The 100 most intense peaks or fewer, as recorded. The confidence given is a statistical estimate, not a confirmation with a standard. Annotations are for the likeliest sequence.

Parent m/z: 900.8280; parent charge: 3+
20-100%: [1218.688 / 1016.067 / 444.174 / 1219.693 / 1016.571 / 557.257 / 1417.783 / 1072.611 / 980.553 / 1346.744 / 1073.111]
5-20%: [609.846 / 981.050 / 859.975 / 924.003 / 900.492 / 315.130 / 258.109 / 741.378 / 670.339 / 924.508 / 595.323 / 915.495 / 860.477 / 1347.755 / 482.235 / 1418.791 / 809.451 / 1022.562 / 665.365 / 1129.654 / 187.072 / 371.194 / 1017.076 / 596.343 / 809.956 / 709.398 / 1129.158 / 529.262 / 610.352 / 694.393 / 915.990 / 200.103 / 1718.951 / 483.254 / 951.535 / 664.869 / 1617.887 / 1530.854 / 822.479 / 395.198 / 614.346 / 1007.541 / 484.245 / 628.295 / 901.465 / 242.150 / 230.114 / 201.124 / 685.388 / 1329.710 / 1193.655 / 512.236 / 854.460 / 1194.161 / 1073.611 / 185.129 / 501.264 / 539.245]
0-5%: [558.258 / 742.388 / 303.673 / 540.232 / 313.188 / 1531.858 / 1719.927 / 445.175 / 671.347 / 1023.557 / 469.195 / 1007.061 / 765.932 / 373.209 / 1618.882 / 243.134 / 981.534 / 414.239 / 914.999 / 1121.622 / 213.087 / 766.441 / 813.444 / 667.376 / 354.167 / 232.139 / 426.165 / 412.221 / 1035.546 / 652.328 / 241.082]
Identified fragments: no ion series assigned
Best match: unassigned
Precursor neutral mass: 2699.462 Da

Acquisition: Sample from Burkholderia sp. H5.7(2011). Conditions of this sample: strain: SRS-46; genome: SAMN08567954; material: cells; treatment: uranyl nitrate; dose: 1000 µM uranium; time: 1 day; medium: 4 M medium with 0.04% yeast extract. For digestion, trypsin was used. Note that the instrument was Q Exactive.